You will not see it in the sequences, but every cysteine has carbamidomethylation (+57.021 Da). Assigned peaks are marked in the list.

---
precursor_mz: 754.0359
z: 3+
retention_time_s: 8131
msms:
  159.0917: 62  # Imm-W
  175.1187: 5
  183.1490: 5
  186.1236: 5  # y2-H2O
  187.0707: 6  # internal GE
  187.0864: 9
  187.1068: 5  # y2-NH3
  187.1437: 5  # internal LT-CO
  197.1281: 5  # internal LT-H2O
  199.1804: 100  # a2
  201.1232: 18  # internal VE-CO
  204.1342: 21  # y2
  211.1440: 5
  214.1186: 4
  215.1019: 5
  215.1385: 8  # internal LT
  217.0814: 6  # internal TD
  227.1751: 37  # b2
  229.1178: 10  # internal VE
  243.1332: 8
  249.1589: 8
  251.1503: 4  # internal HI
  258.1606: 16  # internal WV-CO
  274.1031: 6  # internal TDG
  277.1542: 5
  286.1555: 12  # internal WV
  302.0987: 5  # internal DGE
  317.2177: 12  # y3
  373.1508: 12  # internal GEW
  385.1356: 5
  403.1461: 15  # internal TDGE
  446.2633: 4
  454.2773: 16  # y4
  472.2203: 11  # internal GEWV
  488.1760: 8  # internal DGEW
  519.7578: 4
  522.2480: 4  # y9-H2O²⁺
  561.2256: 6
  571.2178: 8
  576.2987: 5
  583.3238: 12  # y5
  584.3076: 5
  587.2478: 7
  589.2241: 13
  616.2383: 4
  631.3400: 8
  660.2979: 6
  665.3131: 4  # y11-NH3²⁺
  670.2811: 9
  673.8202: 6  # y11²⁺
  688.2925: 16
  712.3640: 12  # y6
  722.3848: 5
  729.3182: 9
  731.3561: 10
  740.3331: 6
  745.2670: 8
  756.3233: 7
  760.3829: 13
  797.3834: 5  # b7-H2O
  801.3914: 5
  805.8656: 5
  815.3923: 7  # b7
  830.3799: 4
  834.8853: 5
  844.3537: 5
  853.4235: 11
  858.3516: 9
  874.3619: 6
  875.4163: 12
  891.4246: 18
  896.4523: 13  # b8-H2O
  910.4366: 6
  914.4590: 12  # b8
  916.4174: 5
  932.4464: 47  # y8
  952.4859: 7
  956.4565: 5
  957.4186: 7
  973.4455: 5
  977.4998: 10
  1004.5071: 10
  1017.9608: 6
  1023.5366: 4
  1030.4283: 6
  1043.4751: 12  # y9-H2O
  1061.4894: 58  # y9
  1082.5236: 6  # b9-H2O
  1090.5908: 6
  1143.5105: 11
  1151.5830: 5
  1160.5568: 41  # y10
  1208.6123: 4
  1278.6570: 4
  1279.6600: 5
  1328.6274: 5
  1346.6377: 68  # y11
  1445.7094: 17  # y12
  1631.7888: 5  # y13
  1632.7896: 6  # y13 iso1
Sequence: LLTDGEWVWVEGYEEHIGK
Assignment confidence: almost certain
Competing matches: none in contention
Modifications: none
Mass error: +0.5 ppm
Share of listed intensity explained: 65%
Bonds covered: 12 of 18
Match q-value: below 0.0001
From protein: Uncharacterized protein aq_1974 (aq_1974, O67784)
Protein's organism: Aquifex aeolicus

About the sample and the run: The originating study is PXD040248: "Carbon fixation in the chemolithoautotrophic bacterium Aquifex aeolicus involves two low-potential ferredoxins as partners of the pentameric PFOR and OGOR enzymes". Organism of origin: Aquifex aeolicus. Experimental condition: strain: VF5; material: cells; medium: SME mineral medium with thiosulfate under H2/CO2; time: late exponential phase; extract: total protein extract (5% SDS), S-Trap digestion. The proteins were cleaved with trypsin. Recorded with HCD fragmentation (instrument: Q Exactive).